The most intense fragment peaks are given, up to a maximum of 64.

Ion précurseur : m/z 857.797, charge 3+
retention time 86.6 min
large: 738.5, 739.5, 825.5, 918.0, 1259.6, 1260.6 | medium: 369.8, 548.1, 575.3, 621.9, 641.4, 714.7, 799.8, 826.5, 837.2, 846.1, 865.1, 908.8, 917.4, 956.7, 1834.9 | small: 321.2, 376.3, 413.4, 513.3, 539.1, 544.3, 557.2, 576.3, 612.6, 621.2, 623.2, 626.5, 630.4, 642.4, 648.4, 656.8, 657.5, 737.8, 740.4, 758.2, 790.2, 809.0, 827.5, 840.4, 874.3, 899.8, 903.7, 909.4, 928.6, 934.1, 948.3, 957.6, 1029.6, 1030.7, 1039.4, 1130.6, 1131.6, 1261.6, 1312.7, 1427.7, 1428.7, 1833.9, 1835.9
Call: (+229.16)-SPVLSNTTTEPASTMSPPPAK(+229.16)
Posterior probability: 99%
Bond coverage: 15 of 20
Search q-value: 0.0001
Protein: Ubiquitin carboxyl-terminal hydrolase 36 (USP36, Q9P275)
Species: Homo sapiens
Neutral mass: 2570.369 Da
Order taken from the database: S1-V3, S5-N6, P11-A12, P19-A20
Fragment ions:
y4(2+)	321.2
y5(2+)	369.8
y1	376.3
y6(2+)	413.4
b3	513.3
y3	544.3
b10-H2O(2+)	621.2
b4	626.5
b10(2+)	630.4
y4	641.4
y4+i	642.4
y11(2+)	656.8
b12(2+)	714.7
y5	738.5
y5+i	739.5
b13(2+)	758.2
y6	825.5
y6+i	826.5
b6	827.5
b15-H2O(2+)	865.1
b16(2+)	917.4
b7	928.6
y7	956.7
b8	1029.6
b8+i	1030.7
b9	1130.6
b9+i	1131.6
b10	1259.6
b10+i	1260.6
y11	1312.7
b12	1427.7
b12+i	1428.7
b16	1833.9

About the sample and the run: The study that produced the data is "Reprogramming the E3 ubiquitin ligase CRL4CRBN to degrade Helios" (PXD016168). The sample under study is from Homo sapiens. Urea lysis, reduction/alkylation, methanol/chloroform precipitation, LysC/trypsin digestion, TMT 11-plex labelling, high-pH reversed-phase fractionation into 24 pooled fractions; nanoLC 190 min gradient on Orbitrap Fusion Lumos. Conditions of this sample: run type: fraction series; strain: Jurkat; material: cells; health: T-cell acute lymphoblastic leukemia cell line; time: 4 hours; tmt channels: vehicle (DMSO) x3, ALV1 1 µM, ALV2 1 µM; fraction: 3. Enzyme used for proteolysis: trypsin. Instrument and fragmentation method: Orbitrap Fusion Lumos, CID. Fragment masses are of low resolution, good to about 0.5 m/z.